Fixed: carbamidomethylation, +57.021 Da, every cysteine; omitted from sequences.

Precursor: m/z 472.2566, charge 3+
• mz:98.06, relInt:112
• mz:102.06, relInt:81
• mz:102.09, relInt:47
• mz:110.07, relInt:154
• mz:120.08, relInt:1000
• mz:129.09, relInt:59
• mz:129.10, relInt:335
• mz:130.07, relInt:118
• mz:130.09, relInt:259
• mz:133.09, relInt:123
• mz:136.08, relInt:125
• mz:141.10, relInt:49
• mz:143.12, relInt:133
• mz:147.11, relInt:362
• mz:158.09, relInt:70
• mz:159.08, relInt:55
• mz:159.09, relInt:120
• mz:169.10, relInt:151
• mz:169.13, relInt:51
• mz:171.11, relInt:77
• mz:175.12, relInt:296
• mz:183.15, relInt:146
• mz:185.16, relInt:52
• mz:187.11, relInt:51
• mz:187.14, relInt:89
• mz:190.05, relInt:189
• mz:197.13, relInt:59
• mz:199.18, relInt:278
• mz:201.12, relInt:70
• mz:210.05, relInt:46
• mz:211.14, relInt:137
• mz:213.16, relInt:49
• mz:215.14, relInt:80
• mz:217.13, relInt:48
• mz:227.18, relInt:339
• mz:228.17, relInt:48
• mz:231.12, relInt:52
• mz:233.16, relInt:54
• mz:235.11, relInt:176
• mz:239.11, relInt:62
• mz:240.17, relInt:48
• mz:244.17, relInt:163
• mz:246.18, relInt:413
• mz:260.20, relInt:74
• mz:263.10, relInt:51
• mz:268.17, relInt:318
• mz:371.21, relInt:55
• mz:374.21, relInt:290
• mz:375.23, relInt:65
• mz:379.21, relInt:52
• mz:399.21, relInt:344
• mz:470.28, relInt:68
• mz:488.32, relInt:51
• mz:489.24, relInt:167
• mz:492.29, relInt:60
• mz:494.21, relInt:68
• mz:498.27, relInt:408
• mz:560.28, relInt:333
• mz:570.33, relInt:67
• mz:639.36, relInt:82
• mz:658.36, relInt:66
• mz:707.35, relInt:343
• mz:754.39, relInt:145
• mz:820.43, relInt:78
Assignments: y1 = 175.12, y3 = 374.21, y4 = 489.24, y5 = 560.28, y6 = 707.35, y7 = 820.43, b2 = 169.10, b3 = 268.17, b4 = 399.21, b5 = 498.27, y1-NH3 = 158.09, a2 = 141.10, a3 = 240.17, a4 = 371.21, a5 = 470.28, internal AV-CO = 143.12, internal VP-CO = 169.13, internal AV = 171.11, internal PL-CO = 183.15, internal VP = 197.13, internal PL = 211.14, internal VM = 231.12, imm(F) = 120.08
First choice: PAVMVPLFADQAR 99%
Mods: none
Formula: C64H103N17O17S
Precursor error: +2.9 ppm
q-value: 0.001
From protein: UDP-glucuronosyltransferase (ugt-22, Q9U3Q6)
Protein positions: 394-406
Organism: Caenorhabditis elegans
Residues the ladder does not order: P1-A2, Q11-A12

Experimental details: Organisms in this study: Caenorhabditis elegans and Homo sapiens. Digestion enzyme: trypsin. Acquired on Q Exactive HF with HCD.